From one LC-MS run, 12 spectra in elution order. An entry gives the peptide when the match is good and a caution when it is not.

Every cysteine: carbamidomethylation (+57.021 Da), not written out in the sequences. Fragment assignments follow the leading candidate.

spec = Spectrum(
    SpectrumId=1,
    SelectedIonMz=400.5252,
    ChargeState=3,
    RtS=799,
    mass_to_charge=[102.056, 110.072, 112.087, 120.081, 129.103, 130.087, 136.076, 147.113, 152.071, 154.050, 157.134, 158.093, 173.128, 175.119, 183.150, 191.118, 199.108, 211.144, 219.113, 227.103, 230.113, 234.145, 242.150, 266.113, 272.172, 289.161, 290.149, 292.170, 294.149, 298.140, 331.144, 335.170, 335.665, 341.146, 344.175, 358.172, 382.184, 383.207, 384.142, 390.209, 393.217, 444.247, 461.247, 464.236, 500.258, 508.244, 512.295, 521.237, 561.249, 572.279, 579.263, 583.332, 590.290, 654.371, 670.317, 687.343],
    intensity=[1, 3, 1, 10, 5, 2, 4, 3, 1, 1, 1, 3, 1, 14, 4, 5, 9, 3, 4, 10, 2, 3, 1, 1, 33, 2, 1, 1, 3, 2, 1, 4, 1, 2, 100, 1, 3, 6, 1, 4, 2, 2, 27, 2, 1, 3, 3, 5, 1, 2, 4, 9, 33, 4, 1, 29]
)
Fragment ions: 129.103 = y1-H2O; 521.237 = b5; 579.263 = y5; 136.076 = Y immonium; 147.113 = y1; 234.145 = y2; 130.087 = y1-NH3; 341.146 = b4-NH3; 464.236 = y4; 102.056 = E immonium; 358.172 = b4; 561.249 = y5-H2O
Candidate sequences:
1. KGDGYVDTESK at M+1 (fairly high, 90%)
Share of listed intensity explained: 9%; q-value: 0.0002; Precursor neutral mass: 1198.554 Da (M+1 peak)

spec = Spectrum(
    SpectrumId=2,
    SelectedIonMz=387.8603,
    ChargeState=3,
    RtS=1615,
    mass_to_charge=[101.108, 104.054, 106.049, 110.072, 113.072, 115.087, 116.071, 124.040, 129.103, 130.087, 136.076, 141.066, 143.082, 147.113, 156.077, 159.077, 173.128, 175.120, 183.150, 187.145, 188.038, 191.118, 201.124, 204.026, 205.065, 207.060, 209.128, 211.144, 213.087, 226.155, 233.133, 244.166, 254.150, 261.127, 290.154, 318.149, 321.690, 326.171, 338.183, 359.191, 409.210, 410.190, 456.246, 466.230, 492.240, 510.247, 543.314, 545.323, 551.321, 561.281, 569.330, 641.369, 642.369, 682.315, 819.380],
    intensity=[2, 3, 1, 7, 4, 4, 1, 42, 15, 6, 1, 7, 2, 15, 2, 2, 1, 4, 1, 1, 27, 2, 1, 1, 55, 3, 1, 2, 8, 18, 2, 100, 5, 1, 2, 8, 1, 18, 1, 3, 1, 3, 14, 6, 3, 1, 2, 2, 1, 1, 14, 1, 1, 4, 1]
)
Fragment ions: 110.072 = H immonium; 175.120 = y1; 682.315 = y5; 115.087 = a2; 410.190 = y6++; 492.240 = y4; 143.082 = b2; 819.380 = y6; 510.247 = y8++
Candidate sequences:
1. AASLHW[+3.9949]TSER (low, 40%)
Precursor neutral mass: 1160.559 Da

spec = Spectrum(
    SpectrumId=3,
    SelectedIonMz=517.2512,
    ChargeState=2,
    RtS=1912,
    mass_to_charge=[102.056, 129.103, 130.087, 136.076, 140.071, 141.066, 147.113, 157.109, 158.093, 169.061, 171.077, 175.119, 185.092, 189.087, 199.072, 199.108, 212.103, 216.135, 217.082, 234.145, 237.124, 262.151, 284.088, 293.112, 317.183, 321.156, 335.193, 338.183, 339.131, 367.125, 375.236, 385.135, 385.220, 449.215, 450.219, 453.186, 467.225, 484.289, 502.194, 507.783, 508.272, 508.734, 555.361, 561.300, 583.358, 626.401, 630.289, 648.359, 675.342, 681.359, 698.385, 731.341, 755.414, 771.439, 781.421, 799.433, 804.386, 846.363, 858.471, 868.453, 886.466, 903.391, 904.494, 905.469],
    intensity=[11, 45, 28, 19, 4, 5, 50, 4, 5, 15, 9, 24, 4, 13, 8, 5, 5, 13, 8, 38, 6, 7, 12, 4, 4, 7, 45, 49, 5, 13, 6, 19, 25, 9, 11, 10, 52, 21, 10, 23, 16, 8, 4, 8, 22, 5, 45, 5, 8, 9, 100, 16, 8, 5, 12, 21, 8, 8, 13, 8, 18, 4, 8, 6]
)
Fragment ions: 175.119 = y1; 102.056 = E immonium; 561.300 = y5; 804.386 = y7; 675.342 = y6; 508.734 = precursor-NH3++; 262.151 = y2; 375.236 = y3; 212.103 = b2-H2O; 158.093 = y1-NH3; 157.109 = y1-H2O
Candidate sequences:
1. QTENGELSR (fairly high, 90%)
Share of listed intensity explained: 9%; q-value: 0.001; Precursor neutral mass: 1032.488 Da; Termini: one end was not made by the enzyme

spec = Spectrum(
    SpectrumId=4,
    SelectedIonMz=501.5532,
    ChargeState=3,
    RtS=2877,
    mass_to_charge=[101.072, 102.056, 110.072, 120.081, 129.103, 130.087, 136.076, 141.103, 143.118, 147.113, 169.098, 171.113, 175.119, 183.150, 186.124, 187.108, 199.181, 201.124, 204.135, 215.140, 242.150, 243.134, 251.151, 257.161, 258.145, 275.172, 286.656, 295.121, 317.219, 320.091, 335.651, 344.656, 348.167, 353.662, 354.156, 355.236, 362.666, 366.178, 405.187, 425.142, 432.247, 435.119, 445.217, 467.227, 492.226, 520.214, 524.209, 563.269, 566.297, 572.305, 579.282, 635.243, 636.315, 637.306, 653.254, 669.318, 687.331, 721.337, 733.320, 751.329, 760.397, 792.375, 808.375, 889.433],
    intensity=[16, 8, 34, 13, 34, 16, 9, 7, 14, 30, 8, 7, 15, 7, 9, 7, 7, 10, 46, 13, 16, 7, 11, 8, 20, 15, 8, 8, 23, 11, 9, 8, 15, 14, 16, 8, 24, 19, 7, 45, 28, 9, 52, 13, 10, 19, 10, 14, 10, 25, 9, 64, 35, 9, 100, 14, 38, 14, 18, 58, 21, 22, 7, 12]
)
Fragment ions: 653.254 = b6; 635.243 = b6-H2O; 751.329 = y7; 204.135 = y2; 425.142 = internal-HGN[+0.9840]D; 687.331 = y7-CH4SO; 129.103 = y1-H2O; 110.072 = H immonium; 147.113 = y1; 432.247 = y4; 572.305 = y6-CH4SO; 317.219 = y3; 520.214 = b5-H2O; 366.178 = b3; 733.320 = y7-H2O; 130.087 = y1-NH3; 348.167 = b3-H2O; 143.118 = internal-LG-CO; 320.091 = internal-DGM[+15.9949]; 201.124 = a2; 435.119 = internal-DGM[+15.9949]D; 579.282 = y5; 186.124 = y2-H2O; 102.056 = a1; 187.108 = y2-NH3; 171.113 = internal-LG; 405.187 = b4-H2O
Candidate sequences:
1. EVHGN[+0.9840]DVDGM[+15.9949]DLGK (high, 98%)
Share of listed intensity explained: 58%; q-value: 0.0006; Precursor neutral mass: 1501.638 Da

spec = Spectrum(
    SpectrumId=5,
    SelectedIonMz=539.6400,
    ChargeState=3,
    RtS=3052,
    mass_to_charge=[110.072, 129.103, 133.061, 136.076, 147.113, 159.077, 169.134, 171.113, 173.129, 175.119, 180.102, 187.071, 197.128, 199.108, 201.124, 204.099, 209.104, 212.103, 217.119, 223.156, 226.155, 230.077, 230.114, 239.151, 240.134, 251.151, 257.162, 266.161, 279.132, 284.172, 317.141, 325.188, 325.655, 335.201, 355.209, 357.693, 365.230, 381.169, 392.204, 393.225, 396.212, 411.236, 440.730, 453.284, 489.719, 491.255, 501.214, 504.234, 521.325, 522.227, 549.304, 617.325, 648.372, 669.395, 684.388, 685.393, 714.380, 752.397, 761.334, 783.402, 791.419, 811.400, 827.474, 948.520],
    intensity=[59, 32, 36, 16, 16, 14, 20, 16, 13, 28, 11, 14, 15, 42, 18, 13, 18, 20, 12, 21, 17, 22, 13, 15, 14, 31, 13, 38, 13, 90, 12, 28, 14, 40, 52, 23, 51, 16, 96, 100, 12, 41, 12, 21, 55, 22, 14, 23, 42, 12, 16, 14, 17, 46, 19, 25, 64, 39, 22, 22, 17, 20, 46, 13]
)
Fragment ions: 669.395 = y6; 199.108 = y2-H2O; 335.201 = y6++; 752.397 = b8; 685.393 = y13-H2O++; 212.103 = b3-H2O; 159.077 = b2; 948.520 = b10; 230.114 = b3; 217.119 = y2
Candidate sequences:
1. ASAAPKPEPVPVQKPT (medium, 75%)
Precursor neutral mass: 1615.898 Da

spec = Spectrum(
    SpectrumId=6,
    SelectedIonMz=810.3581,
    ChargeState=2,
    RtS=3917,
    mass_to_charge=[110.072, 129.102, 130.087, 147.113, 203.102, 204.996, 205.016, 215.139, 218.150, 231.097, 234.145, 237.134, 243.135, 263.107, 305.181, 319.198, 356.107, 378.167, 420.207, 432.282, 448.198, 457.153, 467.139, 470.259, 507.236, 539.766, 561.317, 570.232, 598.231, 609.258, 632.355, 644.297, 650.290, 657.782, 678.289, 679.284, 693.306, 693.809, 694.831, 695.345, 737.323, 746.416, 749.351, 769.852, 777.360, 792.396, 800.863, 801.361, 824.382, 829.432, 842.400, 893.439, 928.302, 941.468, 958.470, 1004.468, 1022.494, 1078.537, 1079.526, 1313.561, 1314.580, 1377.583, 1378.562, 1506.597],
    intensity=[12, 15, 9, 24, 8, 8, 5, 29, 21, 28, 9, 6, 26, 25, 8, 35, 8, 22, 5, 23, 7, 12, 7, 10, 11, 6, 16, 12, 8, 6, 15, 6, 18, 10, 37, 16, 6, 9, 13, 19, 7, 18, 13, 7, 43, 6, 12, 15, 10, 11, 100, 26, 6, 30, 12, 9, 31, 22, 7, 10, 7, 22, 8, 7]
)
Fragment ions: 319.198 = y3; 1022.494 = y9; 215.139 = a2; 243.135 = b2; 893.439 = y8; 147.113 = y1; 432.282 = y4; 1377.583 = y12; 218.150 = y2; 746.416 = y7; 561.317 = y5; 129.102 = y1-H2O; 632.355 = y6; 801.361 = precursor-H2O++; 1004.468 = y9-H2O; 130.087 = y1-NH3; 356.107 = internal-ED[-18.0106]E; 598.231 = b5; 1506.597 = y13
Candidate sequences:
1. LED[-18.0106]EEEM[+15.9949]NAELTAK (low, 45%)
2. LEDEE[-18.0106]EM[+15.9949]NAELTAK (very low, 20%)
3. LEDE[-18.0106]EEM[+15.9949]NAELTAK (very low, 20%)
Precursor neutral mass: 1618.702 Da

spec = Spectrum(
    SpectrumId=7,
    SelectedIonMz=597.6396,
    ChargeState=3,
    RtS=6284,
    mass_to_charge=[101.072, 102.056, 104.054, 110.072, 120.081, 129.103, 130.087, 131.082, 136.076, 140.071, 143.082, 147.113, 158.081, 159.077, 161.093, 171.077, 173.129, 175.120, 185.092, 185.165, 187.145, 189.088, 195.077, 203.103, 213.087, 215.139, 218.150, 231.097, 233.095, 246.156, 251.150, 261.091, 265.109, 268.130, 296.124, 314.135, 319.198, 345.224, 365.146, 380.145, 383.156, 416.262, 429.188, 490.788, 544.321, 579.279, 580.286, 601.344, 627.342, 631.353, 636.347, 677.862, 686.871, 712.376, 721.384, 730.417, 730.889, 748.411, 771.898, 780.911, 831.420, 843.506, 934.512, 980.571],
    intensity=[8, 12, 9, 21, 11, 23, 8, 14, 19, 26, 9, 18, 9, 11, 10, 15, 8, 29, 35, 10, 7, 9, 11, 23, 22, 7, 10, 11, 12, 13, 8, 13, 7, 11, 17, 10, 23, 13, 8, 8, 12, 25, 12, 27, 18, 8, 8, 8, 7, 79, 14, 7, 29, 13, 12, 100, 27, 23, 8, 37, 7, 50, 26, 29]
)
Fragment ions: 730.417 = y7; 631.353 = y6; 843.506 = y8; 780.911 = y14++; 686.871 = y12++; 175.120 = y1; 980.571 = y9; 490.788 = y9++; 416.262 = y4; 203.103 = a2; 213.087 = b2-H2O; 110.072 = H immonium; 544.321 = y5; 171.077 = internal-TS-H2O; 636.347 = y11++; 345.224 = y3; 246.156 = y2; 429.188 = internal-TW[+3.9949]H; 102.056 = a1; 721.384 = y13-H2O++; 231.097 = b2; 314.135 = b3-H2O; 161.093 = internal-TS-CO; 189.088 = internal-TS; 251.150 = internal-HI; 101.072 = Q immonium; 627.342 = y11-H2O++; 677.862 = y12-H2O++
Candidate sequences:
1. ETTSTTW[+3.9949]HIVSQAVAR (fairly high, 90%)
Share of listed intensity explained: 57%; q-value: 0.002; Precursor neutral mass: 1789.897 Da

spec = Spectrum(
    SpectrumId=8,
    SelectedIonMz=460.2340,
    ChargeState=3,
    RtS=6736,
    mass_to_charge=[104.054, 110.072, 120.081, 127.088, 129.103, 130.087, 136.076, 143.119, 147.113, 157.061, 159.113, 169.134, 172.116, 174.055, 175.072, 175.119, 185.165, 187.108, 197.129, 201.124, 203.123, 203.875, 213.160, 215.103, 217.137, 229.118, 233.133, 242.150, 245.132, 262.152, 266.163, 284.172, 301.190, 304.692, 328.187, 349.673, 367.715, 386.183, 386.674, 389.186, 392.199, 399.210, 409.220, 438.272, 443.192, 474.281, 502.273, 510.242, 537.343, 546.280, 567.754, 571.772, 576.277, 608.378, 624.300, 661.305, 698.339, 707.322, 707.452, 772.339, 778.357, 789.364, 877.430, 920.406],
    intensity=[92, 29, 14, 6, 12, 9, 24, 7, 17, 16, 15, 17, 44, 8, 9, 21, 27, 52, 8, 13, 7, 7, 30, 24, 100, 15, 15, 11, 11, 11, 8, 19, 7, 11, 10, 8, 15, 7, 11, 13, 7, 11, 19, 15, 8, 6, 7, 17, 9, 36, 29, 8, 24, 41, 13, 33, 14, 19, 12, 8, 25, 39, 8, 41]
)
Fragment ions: 104.054 = M immonium; 608.378 = b7-CH4SO; 110.072 = H immonium; 778.357 = y6; 576.277 = y4; 136.076 = Y immonium; 707.322 = y5; 284.172 = y2; 147.113 = y1; 438.272 = b5-CH4SO; 233.133 = a2; 389.186 = b4; 129.103 = y1-H2O; 242.150 = internal-LGA; 130.087 = y1-NH3; 537.343 = b6-CH4SO; 197.129 = b2-CH4SO; 877.430 = y7; 266.163 = y2-H2O; 502.273 = b5
Candidate sequences:
1. M[+15.9949]LGALVAMYEHK (fairly high, 95%)
Share of listed intensity explained: 33%; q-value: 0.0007; Precursor neutral mass: 1377.680 Da; Termini: one end was not made by the enzyme

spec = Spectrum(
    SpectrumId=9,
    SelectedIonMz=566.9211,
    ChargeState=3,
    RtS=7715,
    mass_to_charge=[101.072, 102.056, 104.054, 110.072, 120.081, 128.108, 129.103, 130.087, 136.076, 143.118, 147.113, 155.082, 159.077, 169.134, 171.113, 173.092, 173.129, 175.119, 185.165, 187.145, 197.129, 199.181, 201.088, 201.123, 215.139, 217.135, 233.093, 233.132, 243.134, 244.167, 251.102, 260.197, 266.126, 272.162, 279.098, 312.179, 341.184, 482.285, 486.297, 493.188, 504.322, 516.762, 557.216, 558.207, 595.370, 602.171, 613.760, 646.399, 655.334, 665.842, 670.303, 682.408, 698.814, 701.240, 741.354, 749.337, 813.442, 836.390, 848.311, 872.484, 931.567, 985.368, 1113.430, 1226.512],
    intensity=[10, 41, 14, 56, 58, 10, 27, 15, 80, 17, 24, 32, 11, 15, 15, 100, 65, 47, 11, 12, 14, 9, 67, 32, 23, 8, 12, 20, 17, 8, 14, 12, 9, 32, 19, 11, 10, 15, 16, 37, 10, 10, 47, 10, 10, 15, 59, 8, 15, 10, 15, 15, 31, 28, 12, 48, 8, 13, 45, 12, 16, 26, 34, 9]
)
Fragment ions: 136.076 = Y immonium; 110.072 = H immonium; 175.119 = y1; 233.132 = y4-NH3++; 279.098 = b2; 682.408 = y6; 482.285 = y4; 104.054 = M immonium; 251.102 = a2; 312.179 = y2; 595.370 = y5; 813.442 = y7
Candidate sequences:
1. YDVMNDM[+15.9949]MSLGIHR at M+1 (low, 45%)
2. YDVM[+15.9949]NDMMSLGIHR at M+1 (low, 40%)
Precursor neutral mass: 1697.741 Da (M+1 peak)

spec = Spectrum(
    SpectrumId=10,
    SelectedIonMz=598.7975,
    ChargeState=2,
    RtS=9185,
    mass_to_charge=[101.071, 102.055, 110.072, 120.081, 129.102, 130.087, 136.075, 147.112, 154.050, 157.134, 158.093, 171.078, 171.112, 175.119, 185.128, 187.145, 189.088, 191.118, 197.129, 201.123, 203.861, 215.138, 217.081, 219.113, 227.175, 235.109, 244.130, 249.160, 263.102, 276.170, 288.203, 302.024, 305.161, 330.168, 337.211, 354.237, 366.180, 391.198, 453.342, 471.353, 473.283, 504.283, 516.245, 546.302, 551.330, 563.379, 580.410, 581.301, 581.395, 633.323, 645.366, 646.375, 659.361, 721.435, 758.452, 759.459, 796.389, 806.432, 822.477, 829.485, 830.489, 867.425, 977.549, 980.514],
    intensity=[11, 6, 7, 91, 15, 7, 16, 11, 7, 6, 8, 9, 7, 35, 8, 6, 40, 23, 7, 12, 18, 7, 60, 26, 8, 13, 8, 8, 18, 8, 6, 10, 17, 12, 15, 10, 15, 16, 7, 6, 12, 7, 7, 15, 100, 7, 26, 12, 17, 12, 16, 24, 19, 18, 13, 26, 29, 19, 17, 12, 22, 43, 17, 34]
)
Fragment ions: 120.081 = F immonium; 217.081 = b2; 867.425 = y7; 189.088 = a2; 980.514 = y8; 796.389 = y6; 391.198 = y3; 136.075 = Y immonium; 129.102 = y1-H2O; 633.323 = y5; 330.168 = b3; 147.112 = y1; 244.130 = y2; 130.087 = y1-NH3; 504.283 = y4; 102.055 = E immonium
Candidate sequences:
1. SELAYEIFD[-18.0106]K (fairly high, 90%)
Share of listed intensity explained: 36%; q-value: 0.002; Precursor neutral mass: 1195.580 Da

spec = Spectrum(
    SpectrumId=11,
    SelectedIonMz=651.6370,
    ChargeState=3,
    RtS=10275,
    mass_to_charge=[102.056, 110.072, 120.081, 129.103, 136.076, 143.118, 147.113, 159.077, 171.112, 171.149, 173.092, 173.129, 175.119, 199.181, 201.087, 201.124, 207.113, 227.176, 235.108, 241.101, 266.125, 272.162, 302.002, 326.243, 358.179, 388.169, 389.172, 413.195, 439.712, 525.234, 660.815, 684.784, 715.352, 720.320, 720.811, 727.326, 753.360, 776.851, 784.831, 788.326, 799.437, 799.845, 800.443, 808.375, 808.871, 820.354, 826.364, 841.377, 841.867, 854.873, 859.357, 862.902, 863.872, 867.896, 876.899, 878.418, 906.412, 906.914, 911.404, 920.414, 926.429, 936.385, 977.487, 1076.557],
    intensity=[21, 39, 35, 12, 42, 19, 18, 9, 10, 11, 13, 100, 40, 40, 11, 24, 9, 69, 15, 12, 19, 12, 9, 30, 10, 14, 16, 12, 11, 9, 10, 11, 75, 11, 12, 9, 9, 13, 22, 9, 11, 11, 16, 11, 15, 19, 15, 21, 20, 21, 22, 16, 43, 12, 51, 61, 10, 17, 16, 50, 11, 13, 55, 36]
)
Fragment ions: none made
Candidate sequences: no reliable match
Precursor neutral mass: 1951.889 Da

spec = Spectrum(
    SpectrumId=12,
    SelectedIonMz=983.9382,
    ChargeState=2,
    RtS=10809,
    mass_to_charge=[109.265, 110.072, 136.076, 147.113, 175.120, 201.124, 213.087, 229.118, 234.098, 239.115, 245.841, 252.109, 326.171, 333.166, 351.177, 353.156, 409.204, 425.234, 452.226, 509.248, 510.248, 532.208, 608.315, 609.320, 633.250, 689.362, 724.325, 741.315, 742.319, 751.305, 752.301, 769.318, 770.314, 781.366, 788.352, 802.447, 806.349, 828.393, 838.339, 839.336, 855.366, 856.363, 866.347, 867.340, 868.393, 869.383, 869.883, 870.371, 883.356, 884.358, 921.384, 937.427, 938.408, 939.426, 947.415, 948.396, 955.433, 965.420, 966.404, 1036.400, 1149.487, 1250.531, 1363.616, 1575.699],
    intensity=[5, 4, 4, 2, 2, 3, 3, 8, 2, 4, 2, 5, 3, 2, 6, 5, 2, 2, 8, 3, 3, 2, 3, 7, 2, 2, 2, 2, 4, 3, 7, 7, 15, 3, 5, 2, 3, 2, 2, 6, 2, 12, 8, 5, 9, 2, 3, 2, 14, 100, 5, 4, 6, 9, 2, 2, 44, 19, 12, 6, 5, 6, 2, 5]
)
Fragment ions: 229.118 = b2; 1250.531 = y9; 1036.400 = y7; 1575.699 = y12; 788.352 = y12++; 1149.487 = y8; 136.076 = Y immonium; 201.124 = a2; 806.349 = y5; 869.883 = y13++; 175.120 = y1; 1363.616 = y10
Candidate sequences:
1. VEYPDLTIDDSYW[+31.9898]YR (very low, 35%)
Precursor neutral mass: 1965.862 Da

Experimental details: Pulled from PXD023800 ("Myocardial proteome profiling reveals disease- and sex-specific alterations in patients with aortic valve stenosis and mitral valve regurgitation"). Taxonomy: Homo sapiens. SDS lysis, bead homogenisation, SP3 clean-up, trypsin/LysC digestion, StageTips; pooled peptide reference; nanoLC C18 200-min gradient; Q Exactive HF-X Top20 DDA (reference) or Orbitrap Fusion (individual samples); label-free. Sample details: run type: pooled QC; method: Q Exactive HF-X, label-free data-dependent acquisition, unfractionated. Digest: trypsin. Dissociation method: HCD.